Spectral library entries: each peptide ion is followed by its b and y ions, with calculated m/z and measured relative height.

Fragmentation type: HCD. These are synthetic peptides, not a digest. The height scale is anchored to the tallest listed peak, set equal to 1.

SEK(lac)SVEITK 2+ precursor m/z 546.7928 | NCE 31
147.113 0.456 "y1"; 217.082 0.631 "b2"; 248.160 0.327 "y2"; 361.245 0.240 "y3"; 417.198 0.351 "b3"; 423.216 0.005 "b7++"
438.755 0.370 "y7++"; 473.740 0.078 "b8++"; 490.287 0.192 "y4"; 504.230 0.091 "b4"; 589.356 0.207 "y5"; 676.388 1.000 "y6"
732.341 0.036 "b6"; 876.504 0.818 "y7"; 946.473 0.067 "b8"; 1005.546 0.009 "y8"

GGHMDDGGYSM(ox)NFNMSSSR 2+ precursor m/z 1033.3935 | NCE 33
175.119 0.127 "y1"; 252.109 1.000 "b3"; 262.151 0.057 "y2"; 349.183 0.076 "y3"; 383.150 0.190 "b4"; 436.215 0.190 "y4"
498.177 0.176 "b5"; 567.255 0.115 "y5"; 613.203 0.230 "b6"; 670.225 0.068 "b7"; 681.298 0.177 "y6"; 727.246 0.124 "b8"
828.367 0.103 "y7"; 890.310 0.135 "b9"; 942.410 0.158 "y8"; 976.372 0.072 "y17++"; 977.342 0.052 "b10"; 1089.445 0.031 "y9"
1176.477 0.078 "y10"; 1339.541 0.037 "y11"; 1396.562 0.034 "y12"; 1453.583 0.102 "y13"; 1499.531 0.015 "b14"; 1568.610 0.048 "y14"
1683.637 0.073 "y15"; 1814.678 0.049 "y16"

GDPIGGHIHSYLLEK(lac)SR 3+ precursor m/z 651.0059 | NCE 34
173.056 0.115 "b2"; 175.119 0.500 "y1"; 262.151 0.092 "y2"; 270.108 0.249 "b3"; 352.701 0.029 "y5++"; 383.193 0.029 "b4"
440.214 0.038 "b5"; 462.267 0.183 "y3"; 591.310 0.433 "y4"; 602.820 0.129 "y9++"; 659.362 0.043 "y10++"; 704.394 0.587 "y5"
727.891 0.098 "y11++"; 747.378 0.046 "b8"; 756.402 0.090 "y12++"; 784.913 1.000 "y13++"; 817.478 0.417 "y6"; 841.455 0.487 "y14++"
889.981 0.281 "y15++"; 971.469 0.042 "b10"; 980.541 0.361 "y7"; 1067.573 0.729 "y8"; 1204.632 0.902 "y9"; 1317.716 0.189 "y10"

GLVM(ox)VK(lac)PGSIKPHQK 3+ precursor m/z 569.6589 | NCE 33
147.113 0.052 "y1"; 171.113 0.249 "b2"; 270.181 0.147 "b3"; 275.171 0.056 "y2"; 319.193 0.013 "y5++"; 412.230 0.040 "y3"
417.217 0.052 "b4"; 419.251 0.010 "y7++"; 447.761 0.028 "y8++"; 496.288 0.379 "y9++"; 509.283 0.317 "y4"; 516.285 0.018 "b5"
596.346 0.312 "y10++"; 599.847 0.016 "b11++"; 637.378 0.078 "y5"; 645.880 0.103 "y11++"; 719.398 0.167 "y12++"; 750.462 0.036 "y6"
768.932 0.054 "y13++"; 837.494 0.035 "y7"; 894.516 0.064 "y8"; 991.568 1.000 "y9"; 1191.684 0.059 "y10"; 1290.753 0.031 "y11"

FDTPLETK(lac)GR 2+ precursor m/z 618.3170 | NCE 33
175.119 0.121 "y1"; 232.140 0.063 "y2"; 263.103 0.468 "b2"; 364.150 0.057 "b3"; 432.257 0.070 "y3"; 436.745 0.454 "y7++"
487.269 0.119 "y8++"; 533.304 0.324 "y4"; 662.347 0.604 "y5"; 775.431 0.406 "y6"; 872.484 1.000 "y7"; 973.531 0.164 "y8"
1088.558 0.081 "y9"

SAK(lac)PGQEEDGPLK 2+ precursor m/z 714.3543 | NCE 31
147.113 0.244 "y1"; 159.076 0.030 "b2"; 260.197 0.036 "y2"; 357.250 0.189 "y3"; 359.193 0.742 "b3"; 414.271 0.169 "y4"
450.209 0.004 "b8++"; 456.245 0.019 "b4"; 529.298 0.061 "y5"; 535.262 0.260 "y10++"; 635.320 0.321 "y11++"; 641.325 0.008 "b6"
658.341 0.052 "y6"; 770.368 0.006 "b7"; 787.383 0.090 "y7"; 899.411 0.007 "b8"; 915.442 0.037 "y8"; 972.463 0.111 "y9"
1014.437 0.006 "b9"; 1069.516 1.000 "y10"; 1269.632 0.014 "y11"

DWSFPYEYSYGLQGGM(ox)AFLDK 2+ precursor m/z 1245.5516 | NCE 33
147.113 0.204 "y1"; 262.140 0.420 "y2"; 302.114 1.000 "b2"; 375.224 0.435 "y3"; 389.146 0.414 "b3"; 522.292 0.356 "y4"
536.214 0.036 "b4"; 593.329 0.309 "y5"; 633.267 0.022 "b5"; 740.365 0.079 "y6"; 797.386 0.134 "y7"; 854.408 0.464 "y8"
982.466 0.188 "y9"; 1095.550 0.084 "y10"; 1152.572 0.352 "y11"; 1315.635 0.203 "y12"; 1402.667 0.251 "y13"; 1565.730 0.135 "y14"
1694.773 0.041 "y15"; 1954.889 0.023 "y17"

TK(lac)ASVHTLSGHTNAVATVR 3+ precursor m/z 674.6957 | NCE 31
175.119 0.822 "y1"; 302.171 1.000 "b2"; 373.208 0.855 "b3"; 375.235 0.188 "y3"; 446.272 0.608 "y4"; 460.240 0.281 "b4"
484.767 0.044 "y9++"; 513.278 0.112 "y10++"; 545.341 0.622 "y5"; 556.794 0.070 "y11++"; 559.309 0.057 "b5"; 596.309 0.344 "b11++"
616.378 0.639 "y6"; 646.833 0.153 "b12++"; 663.860 0.208 "y13++"; 696.367 0.099 "b6"; 703.855 0.175 "b13++"; 730.421 0.428 "y7"
732.389 0.697 "y14++"; 739.373 0.180 "b14++"; 781.924 0.151 "y15++"; 797.415 0.016 "b7"; 825.440 0.908 "y16++"; 831.468 0.495 "y8"
860.958 0.444 "y17++"; 910.499 0.023 "b8"; 968.527 0.037 "y9"; 997.531 0.017 "b9"; 1025.549 0.094 "y10"; 1054.553 0.029 "b10"
1112.581 0.217 "y11"; 1191.612 0.039 "b11"; 1225.665 0.167 "y12"; 1326.712 0.174 "y13"; 1463.771 0.026 "y14"

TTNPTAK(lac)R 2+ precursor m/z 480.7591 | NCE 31
175.119 0.691 "y1"; 203.103 0.189 "b2"; 317.146 0.032 "b3"; 322.690 0.303 "y5++"; 375.235 0.039 "y2"; 379.711 0.075 "y6++"
446.272 0.111 "y3"; 547.320 0.138 "y4"; 644.373 1.000 "y5"; 758.416 0.419 "y6"

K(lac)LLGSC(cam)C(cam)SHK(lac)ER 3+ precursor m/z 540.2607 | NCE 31
175.119 1.000 "y1"; 304.162 0.335 "y2"; 314.207 0.888 "b2"; 427.292 0.289 "b3"; 446.207 0.011 "b7++"; 504.278 0.296 "y3"
568.235 0.062 "y8++"; 641.337 0.452 "y4"; 728.369 0.387 "y5"; 731.376 0.454 "b6"; 891.406 0.018 "b7"

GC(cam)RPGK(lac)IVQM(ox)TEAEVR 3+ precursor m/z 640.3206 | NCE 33
175.119 0.495 "y1"; 274.187 0.500 "y2"; 352.682 0.027 "y6++"; 403.230 0.107 "y3"; 426.200 0.028 "y7++"; 474.267 0.644 "y4"
490.229 0.042 "y8++"; 603.310 0.485 "y5"; 704.357 1.000 "y6"; 758.866 0.100 "b13++"; 851.393 0.566 "y7"; 979.451 0.549 "y8"
1078.520 0.162 "y9"; 1191.604 0.039 "y10"